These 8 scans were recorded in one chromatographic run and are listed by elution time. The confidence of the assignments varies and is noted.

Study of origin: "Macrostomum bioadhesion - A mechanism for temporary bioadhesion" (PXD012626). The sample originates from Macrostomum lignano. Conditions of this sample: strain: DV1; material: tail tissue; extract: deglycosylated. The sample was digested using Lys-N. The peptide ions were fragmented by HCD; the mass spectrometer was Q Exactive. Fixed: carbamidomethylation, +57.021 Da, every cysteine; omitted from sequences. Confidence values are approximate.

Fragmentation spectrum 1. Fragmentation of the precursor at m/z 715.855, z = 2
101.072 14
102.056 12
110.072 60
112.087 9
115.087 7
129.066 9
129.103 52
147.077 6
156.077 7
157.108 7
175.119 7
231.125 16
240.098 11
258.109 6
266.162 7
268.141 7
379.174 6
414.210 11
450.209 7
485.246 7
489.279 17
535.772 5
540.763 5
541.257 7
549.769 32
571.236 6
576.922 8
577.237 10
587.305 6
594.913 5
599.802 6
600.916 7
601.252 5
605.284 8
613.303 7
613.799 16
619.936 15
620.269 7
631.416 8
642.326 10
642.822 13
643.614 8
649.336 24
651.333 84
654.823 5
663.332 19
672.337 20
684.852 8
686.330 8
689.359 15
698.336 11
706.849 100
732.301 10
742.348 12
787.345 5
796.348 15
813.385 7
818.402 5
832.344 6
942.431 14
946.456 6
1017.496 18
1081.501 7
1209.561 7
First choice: EQRAQEAERQVS
Chance of being right: 99%
Theoretical neutral mass: 1429.6910 Da; Observed mass: 1429.695 Da; Stretches of unproven order: none
Explained peaks: [(101.072, "immonium Q"), (102.056, "a1"), (112.087, "immonium R-17"), (240.098, "b2-18"), (258.109, "b2"), (414.210, "b3"), (485.246, "b4"), (489.279, "y4"), (540.763, "b9-18^2"), (541.257, "b9-17^2"), (549.769, "b9^2"), (587.305, "y10^2"), (605.284, "b10-17^2"), (613.303, "b5"), (613.799, "b10^2"), (642.326, "y11-18^2"), (642.822, "y11-17^2"), (651.333, "y11^2"), (654.823, "b11-17^2"), (663.332, "b11^2"), (672.337, "y6-17"), (689.359, "y6"), (706.849, "precursor-18^2"), (742.348, "b6"), (813.385, "b7"), (818.402, "y7"), (942.431, "b8"), (946.456, "y8"), (1017.496, "y9"), (1081.501, "b9-17"), (1209.561, "b10-17")]

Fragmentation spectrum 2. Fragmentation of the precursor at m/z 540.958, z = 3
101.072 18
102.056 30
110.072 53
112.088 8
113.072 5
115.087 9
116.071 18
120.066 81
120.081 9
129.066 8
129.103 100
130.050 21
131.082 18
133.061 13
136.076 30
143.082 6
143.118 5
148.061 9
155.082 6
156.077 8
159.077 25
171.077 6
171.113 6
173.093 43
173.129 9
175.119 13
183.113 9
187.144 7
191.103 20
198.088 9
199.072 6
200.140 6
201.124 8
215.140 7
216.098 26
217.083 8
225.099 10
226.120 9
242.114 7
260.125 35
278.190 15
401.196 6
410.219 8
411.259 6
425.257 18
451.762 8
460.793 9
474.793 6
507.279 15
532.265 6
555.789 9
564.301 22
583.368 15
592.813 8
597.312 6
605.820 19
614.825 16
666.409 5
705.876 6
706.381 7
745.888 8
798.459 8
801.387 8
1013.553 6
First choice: KRQAVTNSQNTLSAT with an M+2 precursor
Chance of being right: 99%
Theoretical neutral mass: 1617.8434 Da; Observed mass: 1619.852 Da (M+2 peak); Stretches of unproven order: R2-V5, T6-N7, S8-Q9, L12-S13
Explained peaks: [(101.072, "immonium Q"), (102.056, "y1-18"), (112.088, "immonium R-17"), (120.066, "y1"), (173.093, "y2-18"), (191.103, "y2"), (260.125, "y3-18"), (507.279, "b9^2"), (555.789, "b10-17^2"), (564.301, "b10^2"), (583.368, "b5"), (605.820, "b11-18^2"), (614.825, "b11^2"), (666.409, "b6-18"), (705.876, "b13-18^2"), (706.381, "b13-18^2 M+1"), (745.888, "y14^2"), (798.459, "b7"), (1013.553, "b9")]

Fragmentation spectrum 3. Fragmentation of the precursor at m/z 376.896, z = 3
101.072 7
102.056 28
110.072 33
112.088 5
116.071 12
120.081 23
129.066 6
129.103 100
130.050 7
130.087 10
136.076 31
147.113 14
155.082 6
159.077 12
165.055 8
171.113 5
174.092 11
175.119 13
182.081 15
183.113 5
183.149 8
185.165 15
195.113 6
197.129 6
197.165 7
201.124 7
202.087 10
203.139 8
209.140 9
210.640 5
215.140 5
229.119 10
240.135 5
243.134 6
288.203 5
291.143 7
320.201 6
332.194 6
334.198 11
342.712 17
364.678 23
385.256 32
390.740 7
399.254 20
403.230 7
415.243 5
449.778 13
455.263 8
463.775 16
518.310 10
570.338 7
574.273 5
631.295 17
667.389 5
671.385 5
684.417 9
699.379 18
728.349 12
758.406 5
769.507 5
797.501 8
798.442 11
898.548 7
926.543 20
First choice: KVARTQLELA
Chance of being right: 75%
Observed mass: 1127.666 Da
Explained peaks: [(101.072, "immonium Q"), (102.056, "immonium E"), (112.088, "immonium R-17"), (203.139, "y2"), (334.198, "b6-17^2"), (342.712, "b6^2"), (390.740, "b7-17^2"), (399.254, "b7^2"), (455.263, "b8-17^2"), (463.775, "b8^2"), (667.389, "b6-17"), (684.417, "b6"), (769.507, "a7"), (797.501, "b7"), (898.548, "a8"), (926.543, "b8")]

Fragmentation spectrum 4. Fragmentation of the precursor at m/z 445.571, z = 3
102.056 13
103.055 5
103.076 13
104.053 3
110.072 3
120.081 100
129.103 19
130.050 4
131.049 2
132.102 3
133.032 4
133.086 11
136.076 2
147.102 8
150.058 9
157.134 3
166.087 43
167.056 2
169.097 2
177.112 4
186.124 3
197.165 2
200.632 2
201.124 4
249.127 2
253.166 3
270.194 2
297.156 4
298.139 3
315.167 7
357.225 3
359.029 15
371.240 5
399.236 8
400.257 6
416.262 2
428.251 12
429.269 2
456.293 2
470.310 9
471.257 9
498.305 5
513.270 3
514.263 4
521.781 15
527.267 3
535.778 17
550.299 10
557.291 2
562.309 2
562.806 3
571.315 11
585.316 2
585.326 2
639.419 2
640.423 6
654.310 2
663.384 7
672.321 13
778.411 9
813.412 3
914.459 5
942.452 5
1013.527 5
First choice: KGEIEDIREVF
Chance of being right: 99%
Theoretical neutral mass: 1333.6878 Da; Observed mass: 1333.691 Da; Stretches of unproven order: K1-G2
Explained peaks: [(102.056, "immonium E"), (120.081, "immonium F"), (166.087, "y1"), (169.097, "b2-17"), (186.124, "b2"), (270.194, "int(IR)"), (297.156, "b3-18"), (298.139, "b3-17"), (315.167, "b3"), (399.236, "int(IRE)"), (400.257, "a4"), (428.251, "b4"), (471.257, "b8^2"), (498.305, "int(IREV)"), (514.263, "int(EDIR)"), (527.267, "b9-17^2"), (535.778, "b9^2"), (550.299, "y4"), (557.291, "b5"), (585.316, "b10^2"), (654.310, "b6-18"), (663.384, "y5"), (672.321, "b6"), (778.411, "y6")]

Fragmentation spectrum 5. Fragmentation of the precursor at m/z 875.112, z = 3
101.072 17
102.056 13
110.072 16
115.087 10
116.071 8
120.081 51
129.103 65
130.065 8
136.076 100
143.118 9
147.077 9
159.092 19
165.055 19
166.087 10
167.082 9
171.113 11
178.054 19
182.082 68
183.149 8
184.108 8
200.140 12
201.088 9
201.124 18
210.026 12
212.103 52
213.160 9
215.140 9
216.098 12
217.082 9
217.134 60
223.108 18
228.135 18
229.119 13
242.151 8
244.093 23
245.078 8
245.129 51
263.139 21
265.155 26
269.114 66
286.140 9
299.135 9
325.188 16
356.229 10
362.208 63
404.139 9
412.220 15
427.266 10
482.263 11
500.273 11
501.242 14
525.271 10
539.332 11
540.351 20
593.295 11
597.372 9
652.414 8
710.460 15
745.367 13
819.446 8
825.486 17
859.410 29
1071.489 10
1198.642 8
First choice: KNIALGIDIDQYNLNEQSPNISY with an M+1 precursor
Chance of being right: 90%
Theoretical neutral mass: 2621.2973 Da; Observed mass: 2622.314 Da (M+1 peak); Stretches of unproven order: K1-I3, I9-S18, P19-I21
Explained peaks: [(101.072, "immonium Q"), (102.056, "immonium E"), (136.076, "immonium Y"), (182.082, "y1"), (242.151, "int(ALG)"), (269.114, "y2"), (286.140, "int(GID)"), (299.135, "int(SPN)"), (325.188, "int(PNI)"), (356.229, "b3"), (412.220, "int(SPNI)"), (427.266, "b4"), (540.351, "b5"), (593.295, "y5"), (597.372, "b6"), (710.460, "b7"), (825.486, "b8")]

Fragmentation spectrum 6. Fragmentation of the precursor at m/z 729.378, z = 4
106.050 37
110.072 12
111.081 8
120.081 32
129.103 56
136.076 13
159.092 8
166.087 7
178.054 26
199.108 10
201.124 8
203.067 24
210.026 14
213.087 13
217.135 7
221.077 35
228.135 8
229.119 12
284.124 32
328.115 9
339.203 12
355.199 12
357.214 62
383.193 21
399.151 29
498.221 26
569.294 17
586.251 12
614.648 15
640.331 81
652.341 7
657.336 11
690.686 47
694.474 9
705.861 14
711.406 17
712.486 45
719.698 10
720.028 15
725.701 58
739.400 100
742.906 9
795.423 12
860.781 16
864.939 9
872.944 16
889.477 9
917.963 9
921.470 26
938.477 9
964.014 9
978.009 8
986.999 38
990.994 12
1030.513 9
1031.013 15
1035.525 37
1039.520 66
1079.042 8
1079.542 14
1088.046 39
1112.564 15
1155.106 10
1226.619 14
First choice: KLDPDAVPPFEDVQRGIRDGFLNLDS with an M+1 precursor
Chance of being right: 90%
Theoretical neutral mass: 2912.4668 Da; Observed mass: 2913.483 Da (M+1 peak); Stretches of unproven order: K1-D3, P4-D5, F10-D12, V13-N23
Explained peaks: [(106.050, "y1"), (120.081, "immonium F"), (201.124, "int(LD-28)"), (203.067, "y2-18"), (213.087, "int(DP)"), (221.077, "y2"), (228.135, "int(VQ)"), (229.119, "int(LD)"), (284.124, "int(PDA)"), (328.115, "int(DPD)"), (339.203, "b3-18"), (357.214, "b3"), (383.193, "int(PDAV)"), (399.151, "int(DPDA)"), (569.294, "b5"), (586.251, "int(PPFED)"), (640.331, "b6"), (711.406, "a7"), (725.701, "y19^3"), (739.400, "b7"), (795.423, "y14^2"), (860.781, "b23^3"), (990.994, "y17^2"), (1030.513, "y18-18^2"), (1031.013, "y18-17^2"), (1039.520, "y18^2"), (1079.042, "y19-18^2"), (1079.542, "y19-17^2"), (1088.046, "y19^2")]

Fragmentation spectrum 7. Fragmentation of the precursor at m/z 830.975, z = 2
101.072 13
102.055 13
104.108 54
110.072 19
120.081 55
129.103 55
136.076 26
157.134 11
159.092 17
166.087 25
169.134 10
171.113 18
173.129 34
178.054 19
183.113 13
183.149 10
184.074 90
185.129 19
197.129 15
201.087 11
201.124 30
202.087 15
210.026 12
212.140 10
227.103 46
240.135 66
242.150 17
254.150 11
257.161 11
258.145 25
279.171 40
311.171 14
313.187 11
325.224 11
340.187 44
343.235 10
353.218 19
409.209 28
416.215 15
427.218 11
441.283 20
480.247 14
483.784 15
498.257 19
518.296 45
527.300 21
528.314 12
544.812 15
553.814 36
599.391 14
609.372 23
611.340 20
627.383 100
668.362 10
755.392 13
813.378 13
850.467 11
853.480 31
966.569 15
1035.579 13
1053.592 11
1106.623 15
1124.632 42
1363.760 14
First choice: KQLASVPELSALGSLF with an M+1 precursor
Chance of being right: 99%
Theoretical neutral mass: 1658.9243 Da; Observed mass: 1659.935 Da (M+1 peak); Stretches of unproven order: K1-Q2, L3-A4, P7-E8, L12-S14
Explained peaks: [(101.072, "immonium Q"), (102.055, "immonium E"), (120.081, "immonium F"), (157.134, "int(LA-28)"), (166.087, "y1"), (169.134, "int(VP-28)"), (171.113, "int(LG)"), (173.129, "int(LS-28)"), (183.113, "int(LS-18)"), (185.129, "int(LA)"), (197.129, "int(VP)"), (201.124, "int(LS)"), (227.103, "int(PE)"), (240.135, "b2-17"), (242.150, "int(QL)"), (257.161, "b2"), (258.145, "int(ASV)"), (279.171, "y2"), (313.187, "int(QLA)"), (340.187, "int(PEL)"), (353.218, "b3-17"), (427.218, "int(PELS)"), (441.283, "b4"), (483.784, "b9^2"), (498.257, "int(PELSA)"), (518.296, "y5-18"), (527.300, "b10^2"), (528.314, "b5"), (553.814, "b11-18^2"), (599.391, "a6"), (609.372, "b6-18"), (611.340, "int(PELSAL)"), (627.383, "b6"), (853.480, "b8"), (966.569, "b9"), (1035.579, "b10-18"), (1053.592, "b10"), (1106.623, "b11-18"), (1124.632, "b11"), (1363.760, "b14-18")]

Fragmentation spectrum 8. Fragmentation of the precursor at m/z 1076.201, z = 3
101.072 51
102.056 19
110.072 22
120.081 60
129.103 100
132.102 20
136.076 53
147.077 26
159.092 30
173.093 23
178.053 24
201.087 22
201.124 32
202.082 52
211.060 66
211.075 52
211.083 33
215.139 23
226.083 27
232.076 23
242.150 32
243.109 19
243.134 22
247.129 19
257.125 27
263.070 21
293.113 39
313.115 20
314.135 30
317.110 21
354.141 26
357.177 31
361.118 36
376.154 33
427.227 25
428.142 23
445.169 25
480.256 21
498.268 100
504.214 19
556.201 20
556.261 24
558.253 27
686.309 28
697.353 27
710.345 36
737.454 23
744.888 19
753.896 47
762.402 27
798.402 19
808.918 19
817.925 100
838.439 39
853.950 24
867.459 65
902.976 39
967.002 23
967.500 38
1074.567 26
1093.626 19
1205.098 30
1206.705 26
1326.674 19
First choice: KGPGSAPDKPTDLELQVAQ(deam)TLM(ox)DLQQNSDL
Chance of being right: 75%
Observed mass: 3225.581 Da
Explained peaks: [(101.072, "immonium Q"), (102.056, "immonium E"), (132.102, "y1"), (247.129, "y2"), (314.135, "int(PTD)"), (317.110, "int(NSD)"), (357.177, "int(DLQ)"), (376.154, "int(LM(ox)D)"), (427.227, "b5"), (445.169, "int(QNSD)"), (480.256, "b6-18"), (498.268, "b6"), (504.214, "int(M(ox)DLQ)"), (556.261, "int(PTDLE)"), (558.253, "y5-18"), (686.309, "y6-18"), (697.353, "b14^2"), (710.345, "b8"), (744.888, "b15-18^2"), (753.896, "b15^2"), (808.918, "b16-18^2"), (817.925, "b16^2"), (838.439, "b9"), (867.459, "b17^2"), (902.976, "b18^2"), (967.500, "b19^2"), (1074.567, "b21^2")]